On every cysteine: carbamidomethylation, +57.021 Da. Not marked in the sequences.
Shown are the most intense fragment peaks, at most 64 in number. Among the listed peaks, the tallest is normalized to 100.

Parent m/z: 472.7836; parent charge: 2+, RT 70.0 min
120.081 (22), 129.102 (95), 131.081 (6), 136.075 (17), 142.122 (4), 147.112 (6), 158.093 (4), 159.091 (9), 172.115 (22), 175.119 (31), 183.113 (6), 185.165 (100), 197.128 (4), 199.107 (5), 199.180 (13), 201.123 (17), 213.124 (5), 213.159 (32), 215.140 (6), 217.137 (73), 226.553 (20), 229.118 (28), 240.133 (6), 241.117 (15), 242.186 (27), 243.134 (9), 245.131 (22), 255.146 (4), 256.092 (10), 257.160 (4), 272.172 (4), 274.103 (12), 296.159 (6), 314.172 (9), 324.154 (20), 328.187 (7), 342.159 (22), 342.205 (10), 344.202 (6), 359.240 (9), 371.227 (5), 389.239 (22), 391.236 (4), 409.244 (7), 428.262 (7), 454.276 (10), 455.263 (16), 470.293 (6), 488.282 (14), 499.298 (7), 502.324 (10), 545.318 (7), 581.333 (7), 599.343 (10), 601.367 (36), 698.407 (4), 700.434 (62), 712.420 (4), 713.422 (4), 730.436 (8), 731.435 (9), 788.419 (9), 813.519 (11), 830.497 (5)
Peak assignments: 158.093 [y1-NH3]; 175.119 [y1]; 217.137 [a2]; 245.131 [b2]; 296.159 [internal ELA-H2O]; 314.172 [internal ELA]; 342.205 [y6-NH3++]; 344.202 [b3]; 359.240 [y3]; 488.282 [y4]; 601.367 [y5]; 700.434 [y6]; 813.519 [y7]
Candidates, best first:
- MIVLELAR | 99%
Mods: none; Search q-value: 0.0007; Observed mass: 943.553 Da

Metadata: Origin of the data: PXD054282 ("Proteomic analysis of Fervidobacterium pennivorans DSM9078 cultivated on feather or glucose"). Derived from Fervidobacterium pennivorans DSM 9078. Experimental condition: strain: DSM 9078; genome: CP003260. Digestion: trypsin. Recorded on Orbitrap Exploris 480.